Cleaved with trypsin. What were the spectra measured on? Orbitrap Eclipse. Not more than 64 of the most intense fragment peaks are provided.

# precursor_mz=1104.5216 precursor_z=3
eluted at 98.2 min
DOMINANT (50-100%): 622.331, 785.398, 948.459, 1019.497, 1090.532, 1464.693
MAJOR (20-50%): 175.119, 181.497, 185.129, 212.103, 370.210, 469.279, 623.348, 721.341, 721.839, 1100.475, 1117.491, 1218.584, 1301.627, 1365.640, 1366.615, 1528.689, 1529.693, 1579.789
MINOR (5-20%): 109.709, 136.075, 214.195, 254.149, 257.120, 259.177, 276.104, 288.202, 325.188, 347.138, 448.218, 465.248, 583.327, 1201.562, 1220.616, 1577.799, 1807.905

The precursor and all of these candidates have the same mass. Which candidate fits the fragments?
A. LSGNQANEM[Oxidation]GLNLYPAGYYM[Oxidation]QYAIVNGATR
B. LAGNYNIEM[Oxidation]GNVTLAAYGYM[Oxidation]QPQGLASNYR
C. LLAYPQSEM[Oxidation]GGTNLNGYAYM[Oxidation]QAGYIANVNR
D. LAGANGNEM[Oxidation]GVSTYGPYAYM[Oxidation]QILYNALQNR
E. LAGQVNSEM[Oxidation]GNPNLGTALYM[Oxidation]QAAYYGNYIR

Answer: E (LAGQVNSEM[Oxidation]GNPNLGTALYM[Oxidation]QAAYYGNYIR).

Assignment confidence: near certain, 99%
Matched peaks: 175.119 [y1], 288.202 [y2], 622.331 [y5], 785.398 [y6], 948.459 [y7], 1019.497 [y8], 1090.532 [y9], 1218.584 [y10], 1365.640 [y11], 1528.689 [y12], 185.129 [b2], 370.210 [b4], 469.279 [b5], 583.327 [b6], 1117.491 [b11], 1201.562 [y10-NH3], 1301.627 [y11-CH4SO], 1464.693 [y12-CH4SO], 1100.475 [b11-NH3], 212.103 [int(NP)], 276.104 [int(M[Oxidation]Q)], 325.188 [int(PNL)], 347.138 [int(M[Oxidation]QA)], 448.218 [int(GNYI)], 136.075 [imm. Y], 1529.693 [y12 M+1]